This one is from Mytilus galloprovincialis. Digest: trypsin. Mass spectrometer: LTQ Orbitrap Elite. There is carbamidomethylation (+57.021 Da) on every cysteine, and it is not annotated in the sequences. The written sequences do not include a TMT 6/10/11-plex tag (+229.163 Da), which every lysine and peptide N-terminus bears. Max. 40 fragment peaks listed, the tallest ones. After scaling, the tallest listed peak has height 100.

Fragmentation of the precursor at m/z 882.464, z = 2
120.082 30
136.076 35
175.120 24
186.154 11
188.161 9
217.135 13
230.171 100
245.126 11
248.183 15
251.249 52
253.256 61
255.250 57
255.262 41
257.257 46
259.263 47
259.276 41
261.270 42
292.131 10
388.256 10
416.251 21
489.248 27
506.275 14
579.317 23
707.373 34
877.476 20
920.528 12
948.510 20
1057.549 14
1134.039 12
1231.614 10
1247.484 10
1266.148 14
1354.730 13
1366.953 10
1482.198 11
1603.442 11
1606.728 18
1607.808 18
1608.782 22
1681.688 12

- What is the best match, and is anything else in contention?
  WYQLGAFYPFSR [secure, 99%]

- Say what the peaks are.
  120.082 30 Imm-F
136.076 35 Imm-Y
175.120 24 y1
186.154 11 unassigned
188.161 9 unassigned
217.135 13 unassigned
230.171 100 cleaved tag
245.126 11 y2-NH3
248.183 15 unassigned
251.249 52 unassigned
253.256 61 unassigned
255.250 57 unassigned
255.262 41 unassigned
257.257 46 unassigned
259.263 47 unassigned
259.276 41 unassigned
261.270 42 unassigned
292.131 10 unassigned
388.256 10 a1
416.251 21 b1
489.248 27 y4-NH3
506.275 14 y4
579.317 23 b2
707.373 34 b3
877.476 20 b5
920.528 12 a6
948.510 20 b6
1057.549 14 y9
1134.039 12 unassigned
1231.614 10 unassigned
1247.484 10 unassigned
1266.148 14 unassigned
1354.730 13 unassigned
1366.953 10 unassigned
1482.198 11 unassigned
1603.442 11 unassigned
1606.728 18 unassigned
1607.808 18 unassigned
1608.782 22 unassigned
1681.688 12 unassigned

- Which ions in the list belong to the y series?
  y1, y4 and y9.